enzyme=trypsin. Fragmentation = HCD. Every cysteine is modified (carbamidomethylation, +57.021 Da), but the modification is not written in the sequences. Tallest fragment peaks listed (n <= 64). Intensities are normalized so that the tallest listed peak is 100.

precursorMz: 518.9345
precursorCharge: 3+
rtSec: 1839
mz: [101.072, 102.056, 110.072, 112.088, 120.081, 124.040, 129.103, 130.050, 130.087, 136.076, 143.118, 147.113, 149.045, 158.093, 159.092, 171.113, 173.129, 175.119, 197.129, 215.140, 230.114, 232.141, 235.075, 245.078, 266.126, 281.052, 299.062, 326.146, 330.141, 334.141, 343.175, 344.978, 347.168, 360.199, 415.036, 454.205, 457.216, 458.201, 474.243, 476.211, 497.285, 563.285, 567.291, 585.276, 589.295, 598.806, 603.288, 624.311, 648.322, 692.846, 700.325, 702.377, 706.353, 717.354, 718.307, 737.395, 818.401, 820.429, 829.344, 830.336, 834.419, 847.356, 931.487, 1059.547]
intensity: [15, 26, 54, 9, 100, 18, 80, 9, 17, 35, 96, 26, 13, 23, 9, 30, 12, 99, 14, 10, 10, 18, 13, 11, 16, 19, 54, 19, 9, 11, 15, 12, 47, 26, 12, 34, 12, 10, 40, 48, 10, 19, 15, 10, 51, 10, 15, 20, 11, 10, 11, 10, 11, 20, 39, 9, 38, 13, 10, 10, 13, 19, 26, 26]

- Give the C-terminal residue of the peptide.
  The residue is arginine (R).

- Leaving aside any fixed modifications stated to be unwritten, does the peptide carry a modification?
  Modifications to report: none.

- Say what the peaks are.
  175.119 is y1, 347.168 is y3, 476.211 is y4, 589.295 is y5, 717.354 is y6, 818.401 is y7, 931.487 is y8, 1059.547 is y9, 598.806 is y10^2, 692.846 is y12^2, 171.113 is b2, 624.311 is b6, 737.395 is b7, 158.093 is y1-NH3, 330.141 is y3-NH3, 458.201 is y4-H2O, 700.325 is y6-NH3, 360.199 is b7-H2O^2, 820.429 is b8-H2O, 143.118 is a2, 197.129 is int IT-H2O, 215.140 is int IT, 230.114 is int TQ, 266.126 is int HQ, 326.146 is int STH, 454.205 is int STHQ, 101.072 is imm(Q), 102.056 is imm(E), 110.072 is imm(H), 112.088 is imm(R-NH3)

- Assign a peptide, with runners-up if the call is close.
  1) AVSTHQITQLEGDR [0.99]
Probable co-eluting peptide: TKADFFEDENGQR/3 at m/z 519.57, with 474.243 is y4, 563.285 is b5, 603.288 is y5, 847.356 is y7